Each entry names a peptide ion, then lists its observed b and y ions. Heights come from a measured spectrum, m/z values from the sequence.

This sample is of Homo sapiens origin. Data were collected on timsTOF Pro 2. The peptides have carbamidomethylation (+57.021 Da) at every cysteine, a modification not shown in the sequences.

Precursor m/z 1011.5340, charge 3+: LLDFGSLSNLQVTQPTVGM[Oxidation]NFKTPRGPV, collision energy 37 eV
342.202:0.573 b3
489.271:0.180 b4
610.316:1.000 y11^2+
633.324:0.307 b6
746.408:0.200 b7
758.901:0.460 y14^2+
822.930:0.393 y15^2+
922.988:0.680 y17^2+
987.017:0.633 y18^2+
1015.568:0.120 y9
1043.559:0.453 y19^2+
1060.567:0.547 b10
1144.097:0.693 y21^2+
1219.625:0.467 y11
1272.666:0.626 y24^2+
1403.713:0.380 y26^2+
1516.794:0.487 y14

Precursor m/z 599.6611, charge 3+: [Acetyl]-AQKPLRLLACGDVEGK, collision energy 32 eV
204.134:0.132 y2
242.114:0.262 b2
333.177:0.138 y3
368.727:0.231 b6^2+
370.208:0.185 b3
418.184:0.118 y8^2+
432.245:0.267 y4
467.261:0.193 b4
481.811:0.204 b8^2+
517.329:0.168 b9^2+
531.268:0.309 y10^2+
597.345:0.333 b10^2+
604.294:0.292 y6
609.319:0.165 y11^2+
625.856:0.025 b11^2+
665.861:0.251 y12^2+
683.369:0.444 b12^2+
714.387:1.000 y13^2+
732.903:0.317 b13^2+
736.446:0.083 b6
764.324:0.209 y7
778.435:0.485 y14^2+
797.424:0.248 b14^2+
825.935:0.347 b15^2+
835.361:0.331 y8
842.464:0.466 y15^2+
849.531:0.107 b7
948.445:0.105 y9
962.615:0.215 b8
1033.652:0.143 b9
1061.530:0.077 y10

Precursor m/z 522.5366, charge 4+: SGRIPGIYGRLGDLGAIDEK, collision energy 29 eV
252.637:0.283 y4^2+
256.153:0.188 b5^2+
276.155:0.214 y2
301.162:0.200 b3
391.182:0.284 y3
414.246:0.397 b4
504.266:0.219 y4
568.320:1.000 b6
575.304:0.094 y5
614.352:0.060 b12^2+
622.336:0.342 y12^2+
632.325:0.347 y6
671.865:0.481 b13^2+
681.404:0.558 b7
703.867:0.461 y13^2+
728.407:0.172 b14^2+
745.409:0.091 y7
756.918:0.338 b15^2+
760.409:0.160 y14^2+
788.920:0.017 y15^2+
792.436:0.166 b16^2+
837.446:0.150 y16^2+
860.436:0.103 y8
906.492:0.075 b18^2+
917.457:0.074 y9
972.039:0.114 y18^2+
1030.542:0.130 y10

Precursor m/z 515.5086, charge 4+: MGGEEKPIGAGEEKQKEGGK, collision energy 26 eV
261.156:0.443 y3
323.680:0.391 y6^2+
387.727:0.395 y7^2+
390.198:0.482 y4
452.248:0.502 y8^2+
504.176:0.194 b5
518.293:0.237 y5
545.280:0.494 y10^2+
578.769:0.395 b12^2+
609.310:0.474 y12^2+
643.290:0.348 b13^2+
646.352:0.458 y6
665.852:0.364 y13^2+
714.378:1.000 y14^2+
729.324:0.245 b7
774.447:0.040 y7
778.426:0.455 y15^2+
903.489:0.249 y8
1217.612:0.229 y12

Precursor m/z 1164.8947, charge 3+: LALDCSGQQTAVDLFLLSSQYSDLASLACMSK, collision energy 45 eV
525.216:0.605 y4
596.253:0.088 y5
709.337:0.649 y6
796.369:0.614 y7
867.406:0.640 y8
973.441:0.649 b9
1067.532:0.403 y19^2+
1074.488:0.430 b10
1095.517:0.860 y10
1345.613:0.500 y12
1359.621:0.816 b13
1472.705:0.763 b14
1473.671:1.000 y13
1560.703:0.333 y14

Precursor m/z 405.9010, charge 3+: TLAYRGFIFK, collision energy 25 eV
294.181:0.923 y2
405.219:0.692 b7^2+
407.265:0.490 y3
501.282:0.923 y8^2+
557.824:1.000 y9^2+
611.355:0.657 y5
809.430:0.566 b7
930.520:0.357 y7

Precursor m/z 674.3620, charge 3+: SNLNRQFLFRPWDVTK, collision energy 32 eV
248.160:0.052 y2
293.159:0.100 b5^2+
315.166:0.101 b3
347.229:0.173 y3
357.188:0.104 b6^2+
430.722:0.112 b7^2+
462.256:0.044 y4
487.264:0.087 b8^2+
560.799:0.128 b9^2+
585.310:0.054 b5
638.849:0.118 b10^2+
654.859:0.085 y10^2+
687.375:0.031 b11^2+
713.369:0.110 b6
745.388:0.073 y6
780.415:0.030 b12^2+
796.938:0.072 y12^2+
837.929:1.000 b13^2+
853.960:0.110 y13^2+
860.437:0.074 b7
887.463:0.599 b14^2+
901.489:0.065 y7
910.502:0.078 y14^2+
937.987:0.490 b15^2+
967.523:0.059 y15^2+
973.521:0.073 b8
1048.557:0.103 y8
1120.590:0.060 b9
1161.641:0.047 y9

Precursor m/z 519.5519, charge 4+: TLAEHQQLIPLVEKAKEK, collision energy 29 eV
366.716:0.280 y6^2+
404.250:0.187 y3
415.219:0.260 b4
416.250:0.491 y7^2+
461.243:0.443 b8^2+
472.792:0.367 y8^2+
475.287:0.322 y4
521.319:0.917 y9^2+
552.278:0.166 b5
566.311:0.298 b10^2+
577.861:0.405 y10^2+
603.382:0.322 y5
672.388:0.419 b12^2+
680.336:0.190 b6
698.432:0.391 y12^2+
732.425:0.478 y6
762.461:0.433 y13^2+
808.395:0.301 b7
830.991:0.304 y14^2+
831.493:0.536 y7
836.475:0.145 b15^2+
895.512:0.194 y15^2+
921.479:0.187 b8
931.031:0.312 y16^2+
944.578:0.384 y8
1034.563:0.187 b9
1041.630:1.000 y9
1267.798:0.031 y11

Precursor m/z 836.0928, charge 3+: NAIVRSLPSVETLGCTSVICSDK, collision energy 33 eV
299.171:0.271 b3
349.172:0.449 y3
377.732:0.285 b7^2+
455.221:0.363 y8^2+
469.775:0.451 b9^2+
509.202:0.513 y4
519.309:0.338 b10^2+
535.236:0.640 y9^2+
554.341:0.213 b5
563.747:0.307 y10^2+
583.830:0.341 b11^2+
620.289:0.449 y11^2+
622.286:1.000 y5
634.354:0.737 b12^2+
641.373:0.161 b6
670.813:0.299 y12^2+
690.896:0.368 b13^2+
719.407:0.282 b14^2+
721.355:0.310 y6
735.334:0.357 y13^2+
754.457:0.471 b7
799.422:0.410 b15^2+
808.387:0.349 y7
849.946:0.307 b16^2+
876.911:0.238 y16^2+
893.462:0.274 b17^2+
909.435:0.460 y8
933.453:0.285 y17^2+
938.542:0.391 b9
942.996:0.274 b18^2+
999.538:0.557 b19^2+
1037.610:0.485 b10
1055.019:0.064 y19^2+
1069.465:0.258 y9
1079.553:0.374 b20^2+
1104.554:0.058 y20^2+
1123.069:0.260 b21^2+
1126.487:0.593 y10
1161.096:0.305 y21^2+
1166.653:0.288 b11
1180.583:0.197 b22^2+
1239.571:0.080 y11
1267.700:0.258 b12
1340.618:0.244 y12
1380.785:0.155 b13
1437.806:0.105 b14
1469.661:0.105 y13
1568.729:0.285 y14

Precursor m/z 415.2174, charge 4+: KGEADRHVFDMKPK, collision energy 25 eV
244.166:0.713 y2
372.261:0.944 y3
383.202:1.000 y6^2+
447.233:0.832 b8^2+
501.230:0.406 b5
503.301:0.518 y4
578.281:0.734 b10^2+
618.328:0.385 y5
643.801:0.510 b11^2+
657.331:0.566 b6
765.380:0.503 y13^2+
765.396:0.441 y6
1001.524:0.490 y8

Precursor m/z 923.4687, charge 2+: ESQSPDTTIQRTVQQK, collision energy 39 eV
403.230:0.504 y3
432.173:1.000 b4
502.298:0.692 y4
644.252:0.470 b6
1087.490:0.889 b10
1414.765:0.393 y12